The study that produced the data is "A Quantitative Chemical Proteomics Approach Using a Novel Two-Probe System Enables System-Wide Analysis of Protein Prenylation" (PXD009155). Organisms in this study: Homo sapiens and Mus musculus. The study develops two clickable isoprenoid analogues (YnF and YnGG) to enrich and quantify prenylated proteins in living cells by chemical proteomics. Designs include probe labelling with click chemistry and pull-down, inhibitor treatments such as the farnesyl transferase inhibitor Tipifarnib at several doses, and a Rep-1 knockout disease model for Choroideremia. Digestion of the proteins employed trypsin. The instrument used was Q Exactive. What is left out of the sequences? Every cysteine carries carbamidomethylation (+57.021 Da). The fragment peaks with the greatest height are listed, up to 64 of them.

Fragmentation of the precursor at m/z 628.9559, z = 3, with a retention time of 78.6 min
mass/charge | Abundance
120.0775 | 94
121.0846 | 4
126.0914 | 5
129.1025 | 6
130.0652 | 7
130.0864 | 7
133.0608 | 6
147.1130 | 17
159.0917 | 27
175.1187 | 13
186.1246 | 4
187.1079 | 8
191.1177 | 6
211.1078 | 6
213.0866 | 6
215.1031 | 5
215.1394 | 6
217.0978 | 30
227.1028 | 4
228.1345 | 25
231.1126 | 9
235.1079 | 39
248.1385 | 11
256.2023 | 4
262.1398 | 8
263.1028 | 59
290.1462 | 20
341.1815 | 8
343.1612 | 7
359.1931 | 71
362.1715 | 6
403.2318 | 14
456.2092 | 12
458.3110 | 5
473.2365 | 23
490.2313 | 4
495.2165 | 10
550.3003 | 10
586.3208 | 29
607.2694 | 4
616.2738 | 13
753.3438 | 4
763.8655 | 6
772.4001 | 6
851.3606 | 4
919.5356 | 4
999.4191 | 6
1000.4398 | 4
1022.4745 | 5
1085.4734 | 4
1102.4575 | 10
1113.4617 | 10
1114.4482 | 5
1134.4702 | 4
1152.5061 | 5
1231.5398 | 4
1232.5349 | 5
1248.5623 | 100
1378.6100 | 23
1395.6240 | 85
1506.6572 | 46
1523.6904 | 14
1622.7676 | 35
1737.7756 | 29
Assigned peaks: [(147.1130, "y1 +K"), (262.1398, "y2 +D"), (359.1931, "y3 +P"), (473.2365, "y4 +N"), (586.3208, "y5 +I"), (772.4001, "y6 +W"), (1248.5623, "y10"), (1395.6240, "y11 +F"), (1523.6904, "y12 +Q"), (1622.7676, "y13 +V"), (1737.7756, "y14 +D"), (263.1028, "b2 +FD"), (362.1715, "b3 +V"), (490.2313, "b4 +Q"), (999.4191, "b8"), (1113.4617, "b9 +N"), (129.1025, "y1-H2O"), (130.0864, "y1-NH3"), (341.1815, "y3-H2O"), (456.2092, "y4-NH3"), (1231.5398, "y10-NH3"), (616.2738, "y10-NH3++"), (1378.6100, "y11-NH3"), (1506.6572, "y12-NH3"), (753.3438, "y12-H2O++"), (235.1079, "a2"), (1085.4734, "a9"), (187.1079, "int(DV-CO)"), (213.0866, "int(PD)"), (215.1031, "int(DV)"), (228.1345, "int(VQ)"), (343.1612, "int(DVQ)"), (159.0917, "imm(W)"), (1232.5349, "y10-NH3 13C")]
Candidates, best first:
  FDVQFPENNWINPDK with a sodium ion in place of a proton (+21.982 Da); the site is not settled - 90%
Measured neutral mass: 1883.846 Da